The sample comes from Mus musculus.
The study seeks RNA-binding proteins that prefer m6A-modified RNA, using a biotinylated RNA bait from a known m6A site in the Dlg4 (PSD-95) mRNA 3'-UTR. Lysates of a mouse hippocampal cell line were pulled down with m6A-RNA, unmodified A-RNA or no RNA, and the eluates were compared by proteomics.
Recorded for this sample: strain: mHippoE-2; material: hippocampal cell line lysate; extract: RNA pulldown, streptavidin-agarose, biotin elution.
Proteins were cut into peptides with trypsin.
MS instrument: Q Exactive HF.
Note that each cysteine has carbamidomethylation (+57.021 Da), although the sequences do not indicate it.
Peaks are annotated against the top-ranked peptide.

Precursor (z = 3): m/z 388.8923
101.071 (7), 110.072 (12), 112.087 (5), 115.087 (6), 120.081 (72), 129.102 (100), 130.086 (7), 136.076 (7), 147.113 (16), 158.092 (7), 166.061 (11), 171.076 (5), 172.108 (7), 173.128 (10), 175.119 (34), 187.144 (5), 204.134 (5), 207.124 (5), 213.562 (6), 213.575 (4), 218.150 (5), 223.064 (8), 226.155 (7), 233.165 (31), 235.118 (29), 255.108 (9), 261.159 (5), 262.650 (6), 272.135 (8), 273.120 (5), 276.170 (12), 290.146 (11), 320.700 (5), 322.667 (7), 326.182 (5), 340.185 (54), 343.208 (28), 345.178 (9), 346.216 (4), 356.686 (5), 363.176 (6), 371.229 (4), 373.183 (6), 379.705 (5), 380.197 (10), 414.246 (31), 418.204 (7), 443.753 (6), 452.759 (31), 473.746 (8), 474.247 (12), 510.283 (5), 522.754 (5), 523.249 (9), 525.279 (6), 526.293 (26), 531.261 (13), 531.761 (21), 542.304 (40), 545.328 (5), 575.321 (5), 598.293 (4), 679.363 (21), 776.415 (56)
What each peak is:
m/z 175.119: y1
m/z 343.208: y3
m/z 172.108: y3 2+
m/z 414.246: y4
m/z 542.304: y5
m/z 679.363: y6
m/z 340.185: y6 2+
m/z 776.415: y7
m/z 452.759: y8 2+
m/z 526.293: y9 2+
m/z 261.159: b2
m/z 158.092: y1-NH3
m/z 326.182: y3-NH3
m/z 525.279: y5-NH3
m/z 380.197: y7-NH3 2+
m/z 233.165: a2
m/z 207.124: int PH-CO
m/z 226.155: int KP
m/z 235.118: int PH
m/z 276.170: int FK
m/z 363.176: int PHQ
m/z 510.283: int FKPH
m/z 101.071: imm. Q
m/z 110.072: imm. H
m/z 112.087: imm. R-NH3
m/z 120.081: imm. F
ID: LFKPHQAPAR (confidence 0.99)
Modified residues: none
Molecular formula: C54H85N17O12
Monoisotopic mass: 1163.6564 Da
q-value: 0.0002
Residues the ladder does not order: P8-A9